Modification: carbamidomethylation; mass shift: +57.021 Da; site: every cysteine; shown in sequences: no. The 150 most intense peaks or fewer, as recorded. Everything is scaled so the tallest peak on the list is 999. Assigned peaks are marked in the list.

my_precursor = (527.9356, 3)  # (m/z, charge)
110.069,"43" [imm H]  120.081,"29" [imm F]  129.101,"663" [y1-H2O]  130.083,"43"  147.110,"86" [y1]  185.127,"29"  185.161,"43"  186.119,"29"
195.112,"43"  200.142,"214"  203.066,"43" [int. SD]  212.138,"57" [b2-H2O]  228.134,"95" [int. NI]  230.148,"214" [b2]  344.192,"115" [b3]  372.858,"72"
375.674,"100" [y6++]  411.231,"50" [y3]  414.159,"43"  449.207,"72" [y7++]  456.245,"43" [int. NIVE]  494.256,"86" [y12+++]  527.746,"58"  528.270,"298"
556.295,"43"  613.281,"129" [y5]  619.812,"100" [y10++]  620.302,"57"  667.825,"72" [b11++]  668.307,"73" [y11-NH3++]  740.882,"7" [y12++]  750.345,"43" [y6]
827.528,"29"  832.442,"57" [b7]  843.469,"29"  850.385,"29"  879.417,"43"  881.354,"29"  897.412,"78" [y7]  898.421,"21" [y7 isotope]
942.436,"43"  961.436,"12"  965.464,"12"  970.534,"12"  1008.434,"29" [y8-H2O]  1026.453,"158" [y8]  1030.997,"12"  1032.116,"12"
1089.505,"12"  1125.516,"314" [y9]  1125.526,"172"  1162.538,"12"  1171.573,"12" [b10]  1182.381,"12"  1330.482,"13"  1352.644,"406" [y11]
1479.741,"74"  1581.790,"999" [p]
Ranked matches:
#1 TKNIVEFHSDYTK (0.99)
Modifications: none
Elemental formula: C71H108N18O23
Calculated monoisotopic mass: 1580.7835 Da
Intensity explained: 73%
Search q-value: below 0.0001

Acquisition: Conditions of this sample: organism: Schwanniomyces etchellsii; strain: CECT 11406; material: yeast cells. The proteins had been digested by trypsin. The instrument used was TripleTOF 6600+.